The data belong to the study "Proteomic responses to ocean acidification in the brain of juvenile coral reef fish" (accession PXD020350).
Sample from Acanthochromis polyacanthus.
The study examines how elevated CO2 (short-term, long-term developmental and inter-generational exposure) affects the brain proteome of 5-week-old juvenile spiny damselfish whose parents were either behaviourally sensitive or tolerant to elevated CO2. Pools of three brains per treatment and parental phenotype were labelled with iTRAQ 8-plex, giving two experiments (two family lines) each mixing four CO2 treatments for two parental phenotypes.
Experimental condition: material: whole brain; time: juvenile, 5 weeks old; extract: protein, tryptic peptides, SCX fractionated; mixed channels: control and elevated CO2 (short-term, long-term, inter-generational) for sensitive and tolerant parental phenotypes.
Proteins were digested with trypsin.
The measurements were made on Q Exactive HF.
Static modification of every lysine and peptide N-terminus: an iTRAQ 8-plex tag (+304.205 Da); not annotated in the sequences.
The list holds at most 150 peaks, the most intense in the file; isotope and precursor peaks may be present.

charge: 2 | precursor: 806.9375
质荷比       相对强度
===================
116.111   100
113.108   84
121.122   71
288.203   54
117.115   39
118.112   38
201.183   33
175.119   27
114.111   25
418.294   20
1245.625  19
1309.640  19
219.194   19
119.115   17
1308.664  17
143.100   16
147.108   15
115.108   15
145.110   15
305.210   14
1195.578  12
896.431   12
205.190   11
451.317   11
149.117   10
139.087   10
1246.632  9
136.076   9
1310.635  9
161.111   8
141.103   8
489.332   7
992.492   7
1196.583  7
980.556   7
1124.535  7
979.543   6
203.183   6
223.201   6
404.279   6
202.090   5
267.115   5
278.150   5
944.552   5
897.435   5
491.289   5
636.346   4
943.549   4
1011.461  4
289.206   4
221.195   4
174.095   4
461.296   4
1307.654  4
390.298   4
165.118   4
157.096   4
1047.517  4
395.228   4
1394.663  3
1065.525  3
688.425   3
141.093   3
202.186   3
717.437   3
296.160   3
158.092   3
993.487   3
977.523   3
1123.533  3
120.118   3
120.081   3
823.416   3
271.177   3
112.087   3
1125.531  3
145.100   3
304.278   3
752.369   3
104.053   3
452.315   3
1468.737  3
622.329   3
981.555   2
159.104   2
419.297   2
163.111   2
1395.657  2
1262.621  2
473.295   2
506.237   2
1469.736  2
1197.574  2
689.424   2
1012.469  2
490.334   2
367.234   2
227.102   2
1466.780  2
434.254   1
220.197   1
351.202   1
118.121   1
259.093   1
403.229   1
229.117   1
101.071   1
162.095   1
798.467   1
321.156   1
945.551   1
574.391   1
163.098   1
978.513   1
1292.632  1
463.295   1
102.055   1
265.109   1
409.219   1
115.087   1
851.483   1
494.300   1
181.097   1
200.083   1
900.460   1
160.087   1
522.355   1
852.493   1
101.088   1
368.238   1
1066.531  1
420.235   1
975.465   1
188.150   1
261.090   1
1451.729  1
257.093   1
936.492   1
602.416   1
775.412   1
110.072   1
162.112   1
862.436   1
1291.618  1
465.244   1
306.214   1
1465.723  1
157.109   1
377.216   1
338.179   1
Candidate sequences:
- LALDMEINAYR - 0.99
PTMs: only the fixed ones
Elemental formula: C64[13C]7H117N18[15N]O21S
Mass error: +0.4 ppm
Backbone bonds with an ion: 8 of 10
Protein: Lamin B2 (A0A3Q1FU67)
Protein positions: 367-377
Taxon: Acanthochromis polyacanthus
Measured neutral mass: 1611.860 Da
Interpreted peaks:
116.111	reporter ion
113.108	reporter ion
121.122	reporter ion
117.115	reporter ion
118.112	reporter ion
175.119	y1
114.111	reporter ion
418.294	b1
119.115	reporter ion
115.108	reporter ion
305.210	whole tag
1195.578	y10
896.431	y7
136.076	immonium Y
489.332	b2
1196.583	y10 13C
1124.535	y9
897.435	y7 13C
636.346	y5
1011.461	y8
390.298	a1
717.437	b4
158.092	y1-17
977.523	b6
120.118	reporter ion
112.087	immonium R-17
1125.531	y9 13C
104.053	immonium M
419.297	b1 13C
506.237	y8^2+
1012.469	y8 13C
490.334	b2 13C
118.121	reporter ion
321.156	y2-17
102.055	immonium E
409.219	y3
602.416	b3
306.214	whole tag 13C
157.109	y1-18
338.179	y2